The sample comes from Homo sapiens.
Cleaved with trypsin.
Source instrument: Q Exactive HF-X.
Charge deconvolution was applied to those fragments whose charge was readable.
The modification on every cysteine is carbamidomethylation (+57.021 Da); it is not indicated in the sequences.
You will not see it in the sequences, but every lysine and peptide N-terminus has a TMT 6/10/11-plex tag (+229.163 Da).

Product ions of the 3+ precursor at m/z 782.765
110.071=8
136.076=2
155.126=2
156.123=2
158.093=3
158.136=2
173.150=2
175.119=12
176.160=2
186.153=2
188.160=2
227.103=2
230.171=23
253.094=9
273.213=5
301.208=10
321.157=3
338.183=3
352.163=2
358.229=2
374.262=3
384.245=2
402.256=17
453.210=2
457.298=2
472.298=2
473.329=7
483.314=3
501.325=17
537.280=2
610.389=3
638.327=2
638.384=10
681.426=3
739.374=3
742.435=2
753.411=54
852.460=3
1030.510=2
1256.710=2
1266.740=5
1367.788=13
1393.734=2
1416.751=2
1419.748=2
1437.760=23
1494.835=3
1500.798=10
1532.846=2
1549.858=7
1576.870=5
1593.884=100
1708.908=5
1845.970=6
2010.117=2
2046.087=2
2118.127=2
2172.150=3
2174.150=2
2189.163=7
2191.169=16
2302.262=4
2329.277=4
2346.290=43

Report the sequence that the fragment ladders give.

The neutral mass calculated from the precursor m/z 782.765 and charge 3+ is 2345.273 Da.

For the y series, read from the C-terminus and start from water plus a proton (19.018):
y1 175.119: +156.101 = R
y2 338.183: +163.064 = Y
y4 537.280: +199.097 = a gap, perhaps A + Q
y5 638.327: +101.047 = T
y6 739.374: +101.047 = T
y7 852.460: +113.086 = L/I
y9 1266.740: +414.280 = a gap, perhaps G + K(+229.16)
y10 1367.788: +101.048 = T
y12 1593.884: +226.096 = a gap, perhaps E + P
y13 1708.908: +115.024 = D
y14 1845.970: +137.062 = H
y16 2046.087: +200.117 = a gap, perhaps L/I + S, or T + V
Whole peptide (MH+) minus the last y ion: 300.19 = A with the terminal +229.16

b series from the N-terminal end, starting value H+ (1.007):
b1 301.208: +300.201 = A with the terminal +229.16
b2 402.256: +101.048 = T
b3 501.325: +99.069 = V
b4 638.384: +137.059 = H
b5 753.411: +115.027 = D
b 1494.835: +741.424 = a stretch of undetermined residues

That gives ATVHD<226.096>T<414.280>LTT<199.097>YR; these steps do not settle the rest. Any L could be I.

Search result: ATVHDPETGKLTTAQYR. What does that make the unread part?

Gap 226.096 -> PE (226.095)
Gap 414.280 -> GK[TMT6plex] (414.279)
Gap 199.097 -> AQ (199.096)
Peptide mass: 2345.275 Da (calculated).

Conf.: secure, 99%
Explained peaks: 1593.88 is y12+, 753.41 is b5+, 2346.29 is precursor+, 230.17 is whole tag, 402.26 is b2+, 501.33 is b3+, 1367.79 is y10+, 175.12 is y1+, 301.21 is b1+, 638.38 is b4+, 253.09 is internal-HD, 110.07 is H immonium, 473.33 is a3+, 1845.97 is y14+, 1266.74 is y9+, 273.21 is a1+, 1708.91 is y13+, 1576.87 is y12-NH3+, 338.18 is y2+, 1494.84 is b10+, 739.37 is y6+, 852.46 is y7+, 321.16 is y2-NH3+, 374.26 is a2+, 158.09 is y1-NH3+, 610.39 is a4+, 483.31 is b3-H2O+, 638.33 is y5+, 2046.09 is y16+, 537.28 is y4+, 453.21 is internal-TVHD, 136.08 is Y immonium, 227.10 is internal-PE, 384.25 is b2-H2O+, 352.16 is internal-VHD, 742.44 is internal-PETGK